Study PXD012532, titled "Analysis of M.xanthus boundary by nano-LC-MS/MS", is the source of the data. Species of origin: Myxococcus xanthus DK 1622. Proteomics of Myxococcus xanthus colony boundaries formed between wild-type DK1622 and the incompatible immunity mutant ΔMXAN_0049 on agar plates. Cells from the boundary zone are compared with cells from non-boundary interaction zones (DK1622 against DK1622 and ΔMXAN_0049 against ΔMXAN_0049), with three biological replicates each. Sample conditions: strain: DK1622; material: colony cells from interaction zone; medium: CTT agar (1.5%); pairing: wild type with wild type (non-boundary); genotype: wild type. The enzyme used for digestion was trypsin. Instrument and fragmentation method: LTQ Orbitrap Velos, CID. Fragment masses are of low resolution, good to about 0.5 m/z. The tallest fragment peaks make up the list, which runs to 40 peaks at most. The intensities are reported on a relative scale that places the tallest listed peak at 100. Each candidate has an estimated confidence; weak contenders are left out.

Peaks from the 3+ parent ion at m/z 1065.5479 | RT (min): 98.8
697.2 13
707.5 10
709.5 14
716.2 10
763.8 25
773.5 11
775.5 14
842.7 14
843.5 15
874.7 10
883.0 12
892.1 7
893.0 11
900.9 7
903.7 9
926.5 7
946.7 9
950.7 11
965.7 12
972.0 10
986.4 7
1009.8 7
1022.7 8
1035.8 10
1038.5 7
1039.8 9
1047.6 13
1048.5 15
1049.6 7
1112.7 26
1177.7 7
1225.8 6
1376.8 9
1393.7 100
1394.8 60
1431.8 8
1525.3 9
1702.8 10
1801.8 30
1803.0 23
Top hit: LFGC[+57.0215]PTVVNNVETLASVPAIFQQGAEAYAK, probability 90%
Modified residues: carbamidomethylation on C4 | Elemental formula: C144H224N36O44S | Monoisotopic mass: 3193.6118 Da | Error: +3.2 ppm | Matched intensity: 57% | Source protein: NADH-quinone oxidoreductase subunit F (MXAN_1085, Q1DDC8) | Observed mass: 3193.622 Da | Specificity: one end was not made by the enzyme
Assigned peaks: 709.5 -> y7+; 775.5 -> b7+; 874.7 -> b8+; 883.0 -> y17++; 965.7 -> y9+; 1112.7 -> y10+; 1225.8 -> y11+; 1376.8 -> y13-NH3+; 1393.7 -> y13+; 1394.8 -> y13+ M+1; 1431.8 -> b13+; 1525.3 -> b29++; 1702.8 -> b16+; 1801.8 -> b17+; 1803.0 -> b17+ M+1